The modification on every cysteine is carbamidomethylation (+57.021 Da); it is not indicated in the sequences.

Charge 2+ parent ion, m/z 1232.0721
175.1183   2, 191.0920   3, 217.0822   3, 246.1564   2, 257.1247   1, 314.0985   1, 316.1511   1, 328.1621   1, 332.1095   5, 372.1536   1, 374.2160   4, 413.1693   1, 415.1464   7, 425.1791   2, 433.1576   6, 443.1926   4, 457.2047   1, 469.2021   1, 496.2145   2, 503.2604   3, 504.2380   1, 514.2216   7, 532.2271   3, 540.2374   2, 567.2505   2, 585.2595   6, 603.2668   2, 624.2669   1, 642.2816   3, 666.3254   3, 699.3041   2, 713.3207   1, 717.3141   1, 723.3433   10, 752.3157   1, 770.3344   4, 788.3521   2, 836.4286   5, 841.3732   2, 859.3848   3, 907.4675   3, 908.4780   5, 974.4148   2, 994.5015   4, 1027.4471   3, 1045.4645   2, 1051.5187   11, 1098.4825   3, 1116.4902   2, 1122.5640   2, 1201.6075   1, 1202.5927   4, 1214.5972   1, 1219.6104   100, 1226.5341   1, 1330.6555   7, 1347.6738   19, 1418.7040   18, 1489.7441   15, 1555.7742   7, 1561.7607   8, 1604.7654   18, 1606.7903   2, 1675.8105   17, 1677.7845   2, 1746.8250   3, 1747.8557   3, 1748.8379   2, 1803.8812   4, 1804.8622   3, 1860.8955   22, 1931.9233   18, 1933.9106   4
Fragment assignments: 175.1183: y1 +R; 246.1564: y2 +A; 374.2160: y3 +Q; 503.2604: y4 +E; 666.3254: y5 +Y; 723.3433: y6 +G; 836.4286: y7 +L; 907.4675: y8 +A; 994.5015: y9 +S; 1051.5187: y10 +G; 1122.5640: y11 +A; 1219.6104: y12 +P; 1347.6738: y13 +Q; 1418.7040: y14 +A; 1489.7441: y15 +A; 1604.7654: y16 +D; 1675.8105: y17 +A; 1746.8250: y18 +A; 1803.8812: y19 +G; 1860.8955: y20 +G; 1931.9233: y21 +A; 217.0822: b2 +TD; 332.1095: b3 +D; 433.1576: b4 +T; 532.2271: b5 +V; 603.2668: b6 +A; 717.3141: b8 +GG; 788.3521: b9 +A; 859.3848: b10 +A; 974.4148: b11 +D; 1116.4902: b13 +AA; 1201.6075: y12-H2O; 1202.5927: y12-NH3; 1330.6555: y13-NH3; 314.0985: b3-H2O; 415.1464: b4-H2O; 514.2216: b5-H2O; 585.2595: b6-H2O; 642.2816: b7-H2O; 699.3041: b8-H2O; 770.3344: b9-H2O; 841.3732: b10-H2O; 1027.4471: b12-H2O; 1098.4825: b13-H2O; 1226.5341: b14-H2O; 257.1247: internal AGGA; 316.1511: internal DTV
Leading candidate: TDDTVAGGAADAAQPAGSALGYEQAR
Confidence in the match: 99%
Error: -0.5 ppm | Explained intensity: 85% | Bonds covered: 24 of 25 | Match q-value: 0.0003 | Source protein: Exodeoxyribonuclease 7 small subunit (xseB, A0ABY3YZZ8) | Protein positions: 6-31 | Taxon: Streptomyces rimosus | Neutral mass: 2462.130 Da | Order not fixed by the main ion series: T1-D2

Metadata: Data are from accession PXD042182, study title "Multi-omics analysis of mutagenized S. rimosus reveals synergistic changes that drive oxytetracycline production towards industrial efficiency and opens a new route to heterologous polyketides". The sample material stems from Streptomyces rimosus subsp. rimosus. The sample: material: cells. Protease for the digest: trypsin. Run on Q Exactive HF. Multiply charged fragments may be listed at their singly charged m/z, since the data were charge-deconvoluted.